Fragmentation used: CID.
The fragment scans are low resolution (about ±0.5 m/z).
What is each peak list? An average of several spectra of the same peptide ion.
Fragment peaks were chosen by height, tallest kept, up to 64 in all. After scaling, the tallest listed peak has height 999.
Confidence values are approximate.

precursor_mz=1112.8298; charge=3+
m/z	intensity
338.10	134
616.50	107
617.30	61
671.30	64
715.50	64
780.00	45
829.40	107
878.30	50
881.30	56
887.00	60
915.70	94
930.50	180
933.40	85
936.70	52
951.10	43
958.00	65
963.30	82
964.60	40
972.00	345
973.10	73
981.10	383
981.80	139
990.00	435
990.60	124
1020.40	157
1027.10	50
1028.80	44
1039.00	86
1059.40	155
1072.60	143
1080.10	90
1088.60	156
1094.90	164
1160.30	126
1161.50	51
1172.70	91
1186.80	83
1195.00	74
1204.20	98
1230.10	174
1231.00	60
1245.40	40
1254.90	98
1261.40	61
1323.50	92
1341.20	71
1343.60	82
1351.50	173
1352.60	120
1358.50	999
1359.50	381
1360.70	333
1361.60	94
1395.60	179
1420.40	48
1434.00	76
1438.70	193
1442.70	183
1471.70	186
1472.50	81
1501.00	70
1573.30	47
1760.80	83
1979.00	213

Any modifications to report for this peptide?
Yes. Mods: carbamidomethylation on C17.

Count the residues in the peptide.
The peptide is 29 residues long.

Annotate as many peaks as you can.
1358.50 -> y11+ | 990.00 -> b18++ | 981.10 -> b18-H2O++ | 1359.50 -> y11+ M+1 | 1979.00 -> b18+ | 1438.70 -> y24++ | 1471.70 -> y12+ | 1442.70 -> b26++ | 930.50 -> y7+ | 1395.60 -> y23++ | 1230.10 -> y20++ | 1351.50 -> y22++ | 1059.40 -> y8+ | 1072.60 -> y17++ | 338.10 -> y2+ | 1160.30 -> y9+ | 829.40 -> y6+ | 1204.20 -> b22++ | 1254.90 -> b23++ | 1323.50 -> y21++ | 1172.70 -> y19++ | 933.40 -> b17++ | 1760.80 -> y14+ | 1472.50 -> y12+ M+1 | 1195.00 -> b22-H2O++ | 1261.40 -> y10+ | 881.30 -> y14++ | 1161.50 -> y9+ M+1 | 878.30 -> b9+ | 780.00 -> b15-H2O++

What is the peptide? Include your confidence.
ASTSNSSGWDSIHVFEC(+57.02)LPTTETNVYDYR - high, 99%

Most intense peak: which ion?
Assignment for m/z 1358.50: y11+, i.e. the last 11 residues (PTTETNVYDYR), charge 1+.